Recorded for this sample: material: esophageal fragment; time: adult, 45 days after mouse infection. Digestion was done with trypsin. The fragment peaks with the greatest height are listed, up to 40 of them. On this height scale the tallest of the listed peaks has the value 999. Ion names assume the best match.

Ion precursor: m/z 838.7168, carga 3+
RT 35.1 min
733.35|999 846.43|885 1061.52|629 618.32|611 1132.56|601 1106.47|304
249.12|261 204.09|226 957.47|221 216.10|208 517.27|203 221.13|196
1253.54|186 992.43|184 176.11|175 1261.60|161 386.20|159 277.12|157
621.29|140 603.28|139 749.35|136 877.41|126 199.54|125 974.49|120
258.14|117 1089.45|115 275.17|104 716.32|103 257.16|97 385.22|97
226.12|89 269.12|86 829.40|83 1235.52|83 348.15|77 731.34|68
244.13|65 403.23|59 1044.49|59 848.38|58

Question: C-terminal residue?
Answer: K (lysine).

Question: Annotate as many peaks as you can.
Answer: 275.17 y2, 403.23 y3, 517.27 y4, 618.32 y5, 733.35 y6, 846.43 y7, 974.49 y8, 1061.52 y9, 1132.56 y10, 1261.60 y11, 249.12 b2, 621.29 b5, 749.35 b6, 877.41 b7, 992.43 b8, 1106.47 b9, 1253.54 b10, 257.16 y2-H2O, 258.14 y2-NH3, 385.22 y3-H2O, 386.20 y3-NH3, 716.32 y6-NH3, 829.40 y7-NH3, 957.47 y8-NH3, 1044.49 y9-NH3, 603.28 b5-H2O, 731.34 b6-H2O, 1089.45 b9-NH3, 221.13 a2, 216.10 int SQ, 244.13 int DK, 277.12 int FE, 348.15 int FEA

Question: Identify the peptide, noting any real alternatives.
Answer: FTDKEQQDNFEASQLDTNQQK
Probability: 0.99
Not ruled out: none

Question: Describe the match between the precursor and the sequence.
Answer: A theoretical m/z of 838.7175 puts the error at -0.8 ppm.